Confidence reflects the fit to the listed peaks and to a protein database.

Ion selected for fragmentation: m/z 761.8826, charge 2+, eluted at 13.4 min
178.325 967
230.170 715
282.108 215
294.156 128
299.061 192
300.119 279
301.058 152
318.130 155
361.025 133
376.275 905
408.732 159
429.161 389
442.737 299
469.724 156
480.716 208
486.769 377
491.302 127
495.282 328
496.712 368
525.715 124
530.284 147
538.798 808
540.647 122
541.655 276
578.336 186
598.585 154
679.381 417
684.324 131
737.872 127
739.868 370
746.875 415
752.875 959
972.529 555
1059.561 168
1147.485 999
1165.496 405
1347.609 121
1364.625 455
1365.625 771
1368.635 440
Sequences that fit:
  [+42.0106]-SSTESPGRTSDK[+229.1629]	confident
Modified residues: acetylation on the N-terminus and a TMT 6/10/11-plex tag on K12 | Chemical formula: C58[13C]4H104N17[15N]O26 | Calculated mass: 1521.7474 Da | Error: +2.2 ppm | Matched intensity: 52% | Bonds covered: 7 of 11 | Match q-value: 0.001 | Source protein: Synaptophysin-like protein 2 (Sypl2, O89104) | Position in protein: 2-13 | Protein's organism: Mus musculus
Peak identities: 230.170 is cleaved tag, 300.119 is b3-H2O, 318.130 is b3, 376.275 is y1, 429.161 is b4-H2O, 486.769 is y7-NH3²⁺, 491.302 is y2, 495.282 is y7²⁺, 530.284 is y8-NH3²⁺, 538.798 is y8²⁺, 578.336 is y3, 679.381 is y4, 752.875 is precursor-H2O²⁺, 972.529 is y7-NH3, 1059.561 is y8-NH3, 1147.485 is b11

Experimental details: The sample was prepared from Mus musculus. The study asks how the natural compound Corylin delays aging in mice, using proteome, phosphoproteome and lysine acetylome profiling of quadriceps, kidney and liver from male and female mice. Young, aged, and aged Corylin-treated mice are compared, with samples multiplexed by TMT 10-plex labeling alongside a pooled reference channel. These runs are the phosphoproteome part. The sample: strain: C57BL/6J; material: quadriceps muscle; extract: TiO2 phosphopeptide enrichment (acetyl-lysine flow-through); sex: male; mixed groups: young, aged, aged + Corylin, pooled reference. Cleaved with trypsin. These spectra were measured on Orbitrap Fusion Lumos.